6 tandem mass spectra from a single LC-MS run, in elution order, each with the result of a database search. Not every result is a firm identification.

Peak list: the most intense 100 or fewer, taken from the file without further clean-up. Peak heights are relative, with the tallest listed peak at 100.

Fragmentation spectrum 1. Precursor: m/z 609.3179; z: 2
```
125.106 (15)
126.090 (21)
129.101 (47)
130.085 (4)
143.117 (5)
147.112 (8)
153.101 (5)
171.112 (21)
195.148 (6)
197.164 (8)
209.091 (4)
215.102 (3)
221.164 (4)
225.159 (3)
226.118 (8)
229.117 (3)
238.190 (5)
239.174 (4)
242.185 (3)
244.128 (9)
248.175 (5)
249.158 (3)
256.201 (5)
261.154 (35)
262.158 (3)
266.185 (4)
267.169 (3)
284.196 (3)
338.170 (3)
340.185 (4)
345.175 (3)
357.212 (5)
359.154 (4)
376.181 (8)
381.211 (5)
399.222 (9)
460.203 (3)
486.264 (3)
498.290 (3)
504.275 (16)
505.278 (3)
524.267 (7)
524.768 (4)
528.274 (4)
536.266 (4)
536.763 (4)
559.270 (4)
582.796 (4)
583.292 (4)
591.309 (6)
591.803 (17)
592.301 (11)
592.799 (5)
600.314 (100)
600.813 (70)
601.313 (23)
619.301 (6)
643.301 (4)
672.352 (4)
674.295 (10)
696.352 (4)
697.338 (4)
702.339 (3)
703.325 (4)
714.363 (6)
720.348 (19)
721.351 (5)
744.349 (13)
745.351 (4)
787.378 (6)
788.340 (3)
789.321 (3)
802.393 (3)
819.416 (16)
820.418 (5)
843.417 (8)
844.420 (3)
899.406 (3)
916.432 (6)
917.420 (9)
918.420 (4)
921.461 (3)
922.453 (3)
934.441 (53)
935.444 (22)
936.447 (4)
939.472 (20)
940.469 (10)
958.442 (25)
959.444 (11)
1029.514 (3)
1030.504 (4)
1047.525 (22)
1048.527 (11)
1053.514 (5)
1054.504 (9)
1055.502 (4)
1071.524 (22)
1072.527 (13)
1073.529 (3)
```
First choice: (+42.01)-KLDVTDKDNK (prob. 90%)
Mods: acetylation on the N-terminus
Bonds covered: 9 of 9
From protein: Dihydrolipoyl dehydrogenase (Fjoh_4676, A5FAU2)
Protein positions: 119-128
Organism: Flavobacterium johnsoniae
Order not fixed by the main ion series: none
Marked peaks: 147.11: y1 | 261.15: y2 | 376.18: y3 | 504.28: y4 | 619.30: y5 | 720.35: y6 | 819.42: y7 | 934.44: y8 | 1047.53: y9 | 524.27: y9^2 | 171.11: b1 | 284.20: b2 | 399.22: b3 | 498.29: b4 | 714.36: b6 | 1071.52: b9 | 536.27: b9^2 | 129.10: y1-H2O | 130.09: y1-NH3 | 244.13: y2-NH3 | 359.15: y3-NH3 | 486.26: y4-H2O | 702.34: y6-H2O | 703.33: y6-NH3 | 802.39: y7-NH3 | 916.43: y8-H2O | 917.42: y8-NH3 | 1029.51: y9-H2O | 1030.50: y9-NH3 | 266.19: b2-H2O | 267.17: b2-NH3 | 381.21: b3-H2O | 696.35: b6-H2O | 697.34: b6-NH3 | 939.47: b8-H2O | 1053.51: b9-H2O | 1054.50: b9-NH3 | 143.12: a1 | 256.20: a2 | 600.31: precursor-H2O^2 | 215.10: DV internal | 229.12: LD internal | 345.18: TDK internal | 460.20: TDKD internal | 262.16: y2+i | 505.28: y4+i | 524.77: y9^2+i | 600.81: precursor-H2O^2+i | 601.31: precursor-H2O^2+2i | 721.35: y6+i | 820.42: y7+i | 918.42: y8-NH3+i | 935.44: y8+i | 936.45: y8+2i | 940.47: b8-H2O+i | 1048.53: y9+i | 1055.50: b9-NH3+i | 1072.53: b9+i | 1073.53: b9+2i

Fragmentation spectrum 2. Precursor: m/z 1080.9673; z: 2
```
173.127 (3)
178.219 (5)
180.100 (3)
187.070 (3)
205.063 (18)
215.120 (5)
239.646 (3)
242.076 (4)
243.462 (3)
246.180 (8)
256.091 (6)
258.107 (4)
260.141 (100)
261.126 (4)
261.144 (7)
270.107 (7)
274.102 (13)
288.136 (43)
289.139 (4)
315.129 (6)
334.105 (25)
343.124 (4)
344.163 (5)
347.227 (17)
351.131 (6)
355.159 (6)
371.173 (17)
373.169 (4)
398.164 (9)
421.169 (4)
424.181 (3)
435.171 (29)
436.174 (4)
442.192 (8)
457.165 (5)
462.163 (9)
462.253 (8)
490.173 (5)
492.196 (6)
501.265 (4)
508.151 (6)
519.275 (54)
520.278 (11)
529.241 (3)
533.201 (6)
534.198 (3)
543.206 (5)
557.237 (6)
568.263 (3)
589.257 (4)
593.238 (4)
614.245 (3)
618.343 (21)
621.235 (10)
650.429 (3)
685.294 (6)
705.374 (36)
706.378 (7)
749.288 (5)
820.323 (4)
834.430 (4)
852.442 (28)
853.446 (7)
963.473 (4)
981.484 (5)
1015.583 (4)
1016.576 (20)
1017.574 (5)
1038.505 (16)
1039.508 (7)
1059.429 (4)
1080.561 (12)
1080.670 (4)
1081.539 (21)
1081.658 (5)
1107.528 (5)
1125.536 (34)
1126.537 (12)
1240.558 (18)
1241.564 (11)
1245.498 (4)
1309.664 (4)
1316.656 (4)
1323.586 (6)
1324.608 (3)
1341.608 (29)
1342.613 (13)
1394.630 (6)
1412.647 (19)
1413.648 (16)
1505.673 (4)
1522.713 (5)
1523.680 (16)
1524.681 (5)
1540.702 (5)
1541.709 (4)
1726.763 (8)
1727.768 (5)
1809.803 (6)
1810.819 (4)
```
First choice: (+43.01)-MIM(+15.99)GEQATDSGEFSVGDTVK (prob. 90%)
Mods: carbamylation on the N-terminus and oxidation on M3
Bonds covered: 17 of 19
From protein: Energy-dependent translational throttle protein EttA (ettA, A5FFT5)
Protein positions: 377-396
Organism: Flavobacterium johnsoniae
Order not fixed by the main ion series: M1-I2, V19-K20
Marked peaks: 246.18: y2 | 347.23: y3 | 462.25: y4 | 519.28: y5 | 618.34: y6 | 705.37: y7 | 852.44: y8 | 981.48: y9 | 1038.51: y10 | 1125.54: y11 | 1240.56: y12 | 1341.61: y13 | 1412.65: y14 | 1540.70: y15 | 1726.76: y17 | 288.14: b2 | 435.17: b3 | 492.20: b4 | 621.24: b5 | 749.29: b6 | 820.32: b7 | 501.27: y5-H2O | 834.43: y8-H2O | 963.47: y9-H2O | 1107.53: y11-H2O | 1394.63: y14-H2O | 1523.68: y15-NH3 | 1809.80: y18-CH4SO | 371.17: b3-CH4SO | 557.24: b5-CH4SO | 685.29: b6-CH4SO | 1059.43: b10-CH4SO | 1245.50: b12-CH4SO | 260.14: a2 | 593.24: a5 | 187.07: GE internal | 205.06: M(+15.99)G internal | 256.09: SGE-H2O internal | 258.11: EQ internal | 261.13: IM(+15.99) internal | 274.10: SGE internal | 315.13: GEQ internal | 334.11: M(+15.99)GE internal | 373.17: VGDT internal | 421.17: SGEF internal | 462.16: M(+15.99)GEQ internal | 261.14: a2+i | 289.14: b2+i | 436.17: b3+i | 520.28: y5+i | 706.38: y7+i | 853.45: y8+i | 1039.51: y10+i | 1126.54: y11+i | 1241.56: y12+i | 1342.61: y13+i | 1413.65: y14+i | 1524.68: y15-NH3+i | 1541.71: y15+i | 1727.77: y17+i | 1810.82: y18-CH4SO+i

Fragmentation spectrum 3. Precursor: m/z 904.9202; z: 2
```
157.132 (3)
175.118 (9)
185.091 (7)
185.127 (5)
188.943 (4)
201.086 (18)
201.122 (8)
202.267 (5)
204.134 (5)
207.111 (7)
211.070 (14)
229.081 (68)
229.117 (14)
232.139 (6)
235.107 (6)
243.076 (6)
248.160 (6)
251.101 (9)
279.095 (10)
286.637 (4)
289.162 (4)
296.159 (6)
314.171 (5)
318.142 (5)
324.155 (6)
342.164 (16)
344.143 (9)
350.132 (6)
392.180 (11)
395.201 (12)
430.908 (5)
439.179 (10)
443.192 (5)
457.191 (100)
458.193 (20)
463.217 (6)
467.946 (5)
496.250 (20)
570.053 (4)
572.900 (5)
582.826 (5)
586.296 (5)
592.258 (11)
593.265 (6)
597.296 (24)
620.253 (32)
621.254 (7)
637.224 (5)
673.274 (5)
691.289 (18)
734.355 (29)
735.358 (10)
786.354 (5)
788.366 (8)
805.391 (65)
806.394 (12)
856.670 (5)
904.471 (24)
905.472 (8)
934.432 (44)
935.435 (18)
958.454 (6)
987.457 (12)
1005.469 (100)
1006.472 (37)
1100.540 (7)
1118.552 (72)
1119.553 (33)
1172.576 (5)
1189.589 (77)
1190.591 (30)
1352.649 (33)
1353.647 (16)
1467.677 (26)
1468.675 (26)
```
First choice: (+42.01)-ADIDYALAEAHTTYGR (prob. 85%)
Mods: acetylation on the N-terminus
Bonds covered: 14 of 15
From protein: Small ribosomal subunit protein uS3 (rpsC, A5FMZ4)
Protein positions: 179-194
Organism: Flavobacterium johnsoniae
Order not fixed by the main ion series: A1-D2
Marked peaks: 175.12: y1 | 232.14: y2 | 395.20: y3 | 496.25: y4 | 597.30: y5 | 734.36: y6 | 805.39: y7 | 934.43: y8 | 1005.47: y9 | 1118.55: y10 | 1189.59: y11 | 1352.65: y12 | 1467.68: y13 | 229.08: b2 | 342.16: b3 | 457.19: b4 | 620.25: b5 | 691.29: b6 | 788.37: y7-NH3 | 987.46: y9-H2O | 1100.54: y10-H2O | 586.30: y11-H2O^2 | 211.07: b2-H2O | 324.16: b3-H2O | 439.18: b4-H2O | 673.27: b6-H2O | 201.09: a2 | 314.17: a3 | 592.26: a5 | 157.13: AL-CO internal | 185.13: AL internal | 201.12: DI-CO internal | 207.11: YA-CO internal | 229.12: DI internal | 235.11: YA internal | 251.10: DY-CO internal | 279.10: DY internal | 344.14: DID internal | 350.13: DYA internal | 392.18: IDY internal | 463.22: IDYA internal | 458.19: b4+i | 593.27: a5+i | 621.25: b5+i | 735.36: y6+i | 806.39: y7+i | 935.44: y8+i | 1006.47: y9+i | 1119.55: y10+i | 1190.59: y11+i | 1353.65: y12+i | 1468.68: y13+i

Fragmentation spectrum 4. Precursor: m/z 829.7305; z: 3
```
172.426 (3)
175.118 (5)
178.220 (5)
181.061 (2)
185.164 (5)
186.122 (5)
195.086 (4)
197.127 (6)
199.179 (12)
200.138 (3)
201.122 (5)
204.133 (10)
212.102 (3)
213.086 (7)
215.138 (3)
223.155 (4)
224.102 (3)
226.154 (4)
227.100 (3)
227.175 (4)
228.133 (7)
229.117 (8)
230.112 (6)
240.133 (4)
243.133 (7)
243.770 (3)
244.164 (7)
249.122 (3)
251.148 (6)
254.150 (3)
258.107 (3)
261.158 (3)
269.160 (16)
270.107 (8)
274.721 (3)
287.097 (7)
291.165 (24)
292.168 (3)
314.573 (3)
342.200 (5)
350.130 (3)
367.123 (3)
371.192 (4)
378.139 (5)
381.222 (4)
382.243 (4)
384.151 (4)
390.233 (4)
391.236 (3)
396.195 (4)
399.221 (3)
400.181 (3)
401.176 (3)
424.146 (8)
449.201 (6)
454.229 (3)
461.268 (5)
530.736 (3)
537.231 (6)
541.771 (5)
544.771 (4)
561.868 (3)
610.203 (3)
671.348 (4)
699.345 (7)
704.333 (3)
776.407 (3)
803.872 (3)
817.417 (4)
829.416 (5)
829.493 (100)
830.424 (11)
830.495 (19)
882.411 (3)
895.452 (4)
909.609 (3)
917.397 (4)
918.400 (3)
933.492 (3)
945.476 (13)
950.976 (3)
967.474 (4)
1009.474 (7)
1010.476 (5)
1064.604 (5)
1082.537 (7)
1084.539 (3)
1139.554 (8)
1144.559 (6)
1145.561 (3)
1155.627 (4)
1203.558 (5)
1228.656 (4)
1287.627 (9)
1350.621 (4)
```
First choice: GPN(+0.98)GNLVEIEIFGHGALC(+57.02)M(+15.99)AVSGK (prob. 85%)
Mods: deamidation on N3, carbamidomethylation on C18 and oxidation on M19
Bonds covered: 10 of 23
From protein: Predicted collagenase (Porphyromonas type) MEROPS family U32 (Fjoh_0903, A5FLH8)
Protein positions: 164-187
Organism: Flavobacterium johnsoniae
Order not fixed by the main ion series: G1-N3, G4-L6, V7-I9, E10-I11, G13-H14, G15-M19, G23-K24
Marked peaks: 204.13: y2 | 291.17: y3 | 390.23: y4 | 461.27: y5 | 1009.47: y10 | 1203.56: y12 | 1350.62: y13 | 967.47: y18^2 | 270.11: b3 | 895.45: b9 | 186.12: y2-H2O | 704.33: y7-CH4SO | 817.42: y8-CH4SO | 945.48: y10-CH4SO | 1082.54: y11-CH4SO | 1139.55: y12-CH4SO | 424.15: b5-NH3 | 537.23: b6-NH3 | 287.10: N(+0.98)GN internal | 342.20: LVE internal | 384.15: PN(+0.98)GN internal | 400.18: N(+0.98)GNL internal | 292.17: y3+i | 1010.48: y10+i

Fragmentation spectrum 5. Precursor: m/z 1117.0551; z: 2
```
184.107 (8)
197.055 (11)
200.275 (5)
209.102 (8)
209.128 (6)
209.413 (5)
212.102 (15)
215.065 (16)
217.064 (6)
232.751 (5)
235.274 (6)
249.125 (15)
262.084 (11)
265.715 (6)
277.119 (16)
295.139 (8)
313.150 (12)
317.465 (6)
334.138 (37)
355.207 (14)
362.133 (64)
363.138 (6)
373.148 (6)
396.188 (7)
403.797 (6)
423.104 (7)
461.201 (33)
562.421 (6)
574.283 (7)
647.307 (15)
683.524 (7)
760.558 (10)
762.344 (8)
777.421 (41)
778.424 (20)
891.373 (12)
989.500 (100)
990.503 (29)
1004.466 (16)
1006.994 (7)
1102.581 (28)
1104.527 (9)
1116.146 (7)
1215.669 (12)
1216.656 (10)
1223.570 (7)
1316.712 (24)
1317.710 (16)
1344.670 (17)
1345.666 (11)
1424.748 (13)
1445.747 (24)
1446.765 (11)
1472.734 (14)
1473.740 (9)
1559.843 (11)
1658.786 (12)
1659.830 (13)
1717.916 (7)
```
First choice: M(+15.99)NPNTTLETLIPDFQGIER(+28.03) (prob. 35%)
Marked peaks: 777.42: y6 | 989.50: y8 | 1102.58: y9 | 1215.67: y10 | 1316.71: y11 | 1445.75: y12 | 262.08: b2 | 295.14: b3-CH4SO | 313.15: PNT internal | 778.42: y6+i | 990.50: y8+i | 1317.71: y11+i

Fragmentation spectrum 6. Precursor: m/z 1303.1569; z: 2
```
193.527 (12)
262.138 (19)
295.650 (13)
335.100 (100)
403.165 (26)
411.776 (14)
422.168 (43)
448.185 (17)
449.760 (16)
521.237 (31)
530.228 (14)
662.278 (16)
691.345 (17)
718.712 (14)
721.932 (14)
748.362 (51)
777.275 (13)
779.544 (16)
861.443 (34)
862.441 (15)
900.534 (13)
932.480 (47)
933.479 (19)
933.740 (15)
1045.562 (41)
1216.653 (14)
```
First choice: GNM(+31.99)IVDIGGGTTEIAVIALGGIVC(+57.02)DK (prob. 40%)
Marked peaks: 262.14: y2 | 422.17: y3 | 521.24: y4 | 691.35: y6 | 748.36: y7 | 861.44: y8 | 932.48: y9 | 1045.56: y10 | 335.10: b3 | 448.19: b4 | 662.28: b6 | 530.23: b5-NH3 | 862.44: y8+i | 933.48: y9+i

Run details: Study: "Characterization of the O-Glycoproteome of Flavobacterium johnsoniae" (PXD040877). The sample was prepared from Flavobacterium johnsoniae UW101. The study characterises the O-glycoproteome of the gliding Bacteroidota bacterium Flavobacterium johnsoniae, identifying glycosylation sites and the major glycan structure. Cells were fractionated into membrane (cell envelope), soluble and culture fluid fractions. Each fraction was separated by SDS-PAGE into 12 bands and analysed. Recorded for this sample: strain: UW101; material: soluble fraction; extract: SDS-PAGE gel bands, trypsin digest. Protease for the digest: trypsin. The mass spectrometer was Orbitrap Fusion Lumos.